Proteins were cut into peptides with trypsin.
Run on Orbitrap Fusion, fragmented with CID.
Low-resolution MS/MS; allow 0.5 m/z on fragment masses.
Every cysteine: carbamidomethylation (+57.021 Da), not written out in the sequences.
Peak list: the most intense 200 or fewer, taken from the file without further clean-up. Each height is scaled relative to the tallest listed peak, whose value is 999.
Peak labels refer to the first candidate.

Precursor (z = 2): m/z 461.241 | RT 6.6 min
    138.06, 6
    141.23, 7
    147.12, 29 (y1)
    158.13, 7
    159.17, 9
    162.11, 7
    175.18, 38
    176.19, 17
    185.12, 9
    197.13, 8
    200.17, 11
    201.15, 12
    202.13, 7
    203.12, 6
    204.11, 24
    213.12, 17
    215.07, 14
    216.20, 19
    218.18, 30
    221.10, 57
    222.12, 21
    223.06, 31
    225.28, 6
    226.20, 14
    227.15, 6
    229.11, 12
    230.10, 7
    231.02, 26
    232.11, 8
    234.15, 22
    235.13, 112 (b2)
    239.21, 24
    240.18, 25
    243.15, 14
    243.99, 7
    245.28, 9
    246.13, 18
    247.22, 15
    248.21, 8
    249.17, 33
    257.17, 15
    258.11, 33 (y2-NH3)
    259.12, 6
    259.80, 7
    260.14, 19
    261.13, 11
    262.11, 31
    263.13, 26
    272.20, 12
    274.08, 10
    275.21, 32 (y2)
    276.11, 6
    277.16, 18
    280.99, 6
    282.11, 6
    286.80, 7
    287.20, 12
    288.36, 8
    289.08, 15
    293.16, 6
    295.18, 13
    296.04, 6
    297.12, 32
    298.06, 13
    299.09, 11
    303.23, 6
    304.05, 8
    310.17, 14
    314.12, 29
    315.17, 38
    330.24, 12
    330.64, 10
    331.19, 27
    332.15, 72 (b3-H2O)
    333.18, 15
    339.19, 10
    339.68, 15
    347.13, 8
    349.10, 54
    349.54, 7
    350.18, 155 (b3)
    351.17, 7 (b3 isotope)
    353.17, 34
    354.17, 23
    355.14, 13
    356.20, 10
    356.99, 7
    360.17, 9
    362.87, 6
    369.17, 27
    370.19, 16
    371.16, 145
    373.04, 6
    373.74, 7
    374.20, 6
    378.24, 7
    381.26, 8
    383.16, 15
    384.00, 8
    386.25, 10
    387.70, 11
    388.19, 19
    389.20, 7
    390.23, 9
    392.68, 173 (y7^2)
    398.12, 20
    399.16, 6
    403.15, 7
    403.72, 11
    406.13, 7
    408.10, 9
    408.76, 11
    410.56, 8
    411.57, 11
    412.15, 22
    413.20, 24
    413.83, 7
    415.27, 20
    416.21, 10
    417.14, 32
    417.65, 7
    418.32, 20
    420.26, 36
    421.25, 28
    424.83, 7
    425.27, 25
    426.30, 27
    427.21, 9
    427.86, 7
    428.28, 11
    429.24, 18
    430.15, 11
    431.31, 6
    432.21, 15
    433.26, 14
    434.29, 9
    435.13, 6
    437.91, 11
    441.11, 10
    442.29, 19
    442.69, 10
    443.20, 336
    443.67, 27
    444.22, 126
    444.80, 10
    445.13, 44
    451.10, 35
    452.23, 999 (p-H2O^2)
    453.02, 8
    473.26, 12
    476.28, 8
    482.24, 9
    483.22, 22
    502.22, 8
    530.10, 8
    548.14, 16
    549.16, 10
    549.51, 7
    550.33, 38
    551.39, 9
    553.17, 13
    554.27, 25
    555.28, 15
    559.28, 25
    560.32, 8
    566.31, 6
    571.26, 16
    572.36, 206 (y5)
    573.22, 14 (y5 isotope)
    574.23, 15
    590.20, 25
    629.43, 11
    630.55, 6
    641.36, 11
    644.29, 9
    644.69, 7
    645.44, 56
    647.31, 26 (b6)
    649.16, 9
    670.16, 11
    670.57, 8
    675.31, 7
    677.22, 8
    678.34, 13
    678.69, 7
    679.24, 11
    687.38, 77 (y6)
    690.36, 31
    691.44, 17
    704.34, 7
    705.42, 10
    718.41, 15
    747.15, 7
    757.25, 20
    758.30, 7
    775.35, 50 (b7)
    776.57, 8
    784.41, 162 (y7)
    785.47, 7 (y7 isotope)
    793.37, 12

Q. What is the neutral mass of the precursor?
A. Using (m/z − 1.00728) × 2, the mass is 920.467 Da.

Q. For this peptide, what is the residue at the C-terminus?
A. Lysine (K).

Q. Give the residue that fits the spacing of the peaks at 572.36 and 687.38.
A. For a gap of 115.02, the match is aspartate (D), with residue mass 115.03.

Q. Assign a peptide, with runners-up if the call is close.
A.
1) HPDPTVQK | almost certain, 99%

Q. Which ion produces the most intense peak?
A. m/z 452.23 = p-H2O^2; the whole peptide after loss of water.

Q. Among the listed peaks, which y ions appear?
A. y1, y2, y5, y6 and y7.

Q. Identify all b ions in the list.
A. b2, b3, b6 and b7.

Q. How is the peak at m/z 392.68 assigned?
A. m/z 392.68 represents y7^2, namely the last 7 residues (PDPTVQK), charge 2+.